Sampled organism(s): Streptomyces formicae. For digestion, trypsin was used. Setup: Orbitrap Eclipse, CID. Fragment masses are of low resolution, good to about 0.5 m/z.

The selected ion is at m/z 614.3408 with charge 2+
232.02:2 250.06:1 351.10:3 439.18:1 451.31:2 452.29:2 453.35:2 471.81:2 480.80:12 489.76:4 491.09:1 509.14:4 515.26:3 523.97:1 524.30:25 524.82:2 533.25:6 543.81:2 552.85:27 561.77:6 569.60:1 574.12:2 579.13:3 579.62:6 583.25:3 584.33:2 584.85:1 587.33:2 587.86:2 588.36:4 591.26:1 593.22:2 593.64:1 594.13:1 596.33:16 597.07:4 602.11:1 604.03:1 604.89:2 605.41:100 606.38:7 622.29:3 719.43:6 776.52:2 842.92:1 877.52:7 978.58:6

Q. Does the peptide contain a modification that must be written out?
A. Yes, this peptide carries a TMTpro tag on the N-terminus.

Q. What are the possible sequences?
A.
1. (+304.21)-TTVLGTTSGS 0.99

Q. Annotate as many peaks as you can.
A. y3+ (250.06), y4+ (351.10), y5+ (452.29), y6+ (509.14), b3-H2O+ (588.36), p-H2O++ (605.41), b3+ (606.38), y7+ (622.29), b4+ (719.43), b5+ (776.52), b6+ (877.52), b7+ (978.58)

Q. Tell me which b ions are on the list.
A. b3, b4, b5, b6 and b7.

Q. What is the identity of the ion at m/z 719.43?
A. m/z 719.43 is identified as b4+, representing the first 4 residues (TTVL), charge 1+.

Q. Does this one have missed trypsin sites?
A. No site was missed.

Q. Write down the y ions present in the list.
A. y3, y4, y5, y6 and y7.